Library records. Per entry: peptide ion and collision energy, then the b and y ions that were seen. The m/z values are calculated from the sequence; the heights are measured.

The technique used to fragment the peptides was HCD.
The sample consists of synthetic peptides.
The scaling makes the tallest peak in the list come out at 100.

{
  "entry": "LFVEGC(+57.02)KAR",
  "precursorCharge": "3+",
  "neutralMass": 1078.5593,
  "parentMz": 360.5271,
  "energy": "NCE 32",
  "mz": [175.1190,246.1561,261.1598,267.6445,296.1552,360.6765,374.2510,410.2107,483.7449,534.2817,591.3032,720.3458,819.4141],
  "ab": [17,16,5,5,16,16,14,16,4,8,80,100,10],
  "annotation": ["y1","y2","b2","y4(2+)","y5(2+)","y6(2+)","y3","y7(2+)","y8(2+)","y4","y5","y6","y7"]
}

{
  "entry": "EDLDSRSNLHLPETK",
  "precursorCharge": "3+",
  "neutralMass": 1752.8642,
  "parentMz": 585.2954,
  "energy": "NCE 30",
  "mz": [147.1128,245.0768,248.1605,362.7030,377.2031,473.1878,474.2558,584.2731,587.3399,640.8151,641.3491,689.3415,698.8626,724.3988,753.8628,755.4046,804.3867,812.9181,917.3959,1030.4800,1167.5389,1280.6229],
  "ab": [26,26,88,21,3,2,100,52,45,24,53,3,47,21,29,47,12,33,12,28,3,5],
  "annotation": ["y1","b2","y2","y6(2+)","y3","b4","y4","b10(2+)","y5","b11(2+)","y11(2+)","b12(2+)","y12(2+)","y6","b13(2+)","y13(2+)","b14(2+)","y14(2+)","b8","b9","b10","b11"]
}

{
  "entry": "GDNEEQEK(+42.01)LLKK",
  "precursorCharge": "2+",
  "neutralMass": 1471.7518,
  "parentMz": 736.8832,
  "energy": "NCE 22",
  "mz": [147.1128,275.2078,287.0986,388.2918,416.1412,501.3759,529.3162,545.1838,593.8375,650.8590,671.4814,708.3724,800.5240,802.2850,928.5826,972.3905,1057.6252,1085.4746,1198.5586,1326.6536],
  "ab": [22,18,2,12,7,10,3,4,3,100,13,15,11,6,23,9,22,12,19,7],
  "annotation": ["y1","y2","b3","y3","b4","y4","y8(2+)","b5","y9(2+)","y10(2+)","y5","y11(2+)","y6","b7","y7","b8","y8","b9","b10","b11"]
}

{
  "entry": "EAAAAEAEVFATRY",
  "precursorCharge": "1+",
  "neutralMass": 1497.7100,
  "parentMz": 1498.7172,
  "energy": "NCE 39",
  "mz": [201.0870,272.1241,338.1823,343.1612,414.1983,439.2299,510.2671,543.2409,614.2780,657.3355,743.3206,756.4039,842.3890,885.4465,956.4836,1227.6005,1317.6433,1369.6747],
  "ab": [74,100,11,70,49,9,10,46,30,12,21,28,5,4,22,3,15,6],
  "annotation": ["b2","b3","y2","b4","b5","y3","y4","b6","b7","y5","b8","y6","b9","y7","y8","y11","b13","y13"]
}

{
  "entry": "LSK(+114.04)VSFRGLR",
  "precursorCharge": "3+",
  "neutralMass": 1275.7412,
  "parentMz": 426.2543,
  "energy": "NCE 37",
  "mz": [175.1190,201.1234,251.1664,288.2030,324.7007,345.2245,368.2166,417.7509,538.8198,582.3358,648.3940,735.4260,834.4944,932.5312,989.5527],
  "ab": [35,5,1,2,4,15,21,50,27,100,1,5,3,1,3],
  "annotation": ["y1","b2","y4(2+)","y2","y5(2+)","y3","y6(2+)","y7(2+)","y8(2+)","y9(2+)","y5","y6","y7","b7","b8"]
}

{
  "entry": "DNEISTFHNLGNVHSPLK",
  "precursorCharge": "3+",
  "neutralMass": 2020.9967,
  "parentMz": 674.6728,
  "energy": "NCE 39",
  "mz": [147.1128,230.0771,260.1969,291.1739,357.2496,359.1198,444.2816,472.2038,539.8038,581.3406,608.3333,680.4090,681.8675,721.3389,732.3913,775.9073,794.4519,832.4493,851.4734,964.5574,1078.6003,1215.6593,1362.7277],
  "ab": [30,100,17,3,67,47,44,2,2,17,21,4,3,1,2,8,3,1,19,12,19,6,2],
  "annotation": ["y1","b2","y2","y5(2+)","y3","b3","y4","b4","y10(2+)","y5","y11(2+)","y6","y12(2+)","b13(2+)","y13(2+)","y14(2+)","y7","y15(2+)","y8","y9","y10","y11","y12"]
}

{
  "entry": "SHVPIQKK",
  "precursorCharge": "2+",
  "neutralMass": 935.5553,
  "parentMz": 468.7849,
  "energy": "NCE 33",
  "mz": [147.1128,225.0982,275.2078,324.1666,403.2664,425.2689,516.3504,534.3035,613.4032,662.3621,712.4716],
  "ab": [13,100,7,47,7,3,2,2,64,2,24],
  "annotation": ["y1","b2","y2","b3","y3","y7(2+)","y4","b5","y5","b6","y6"]
}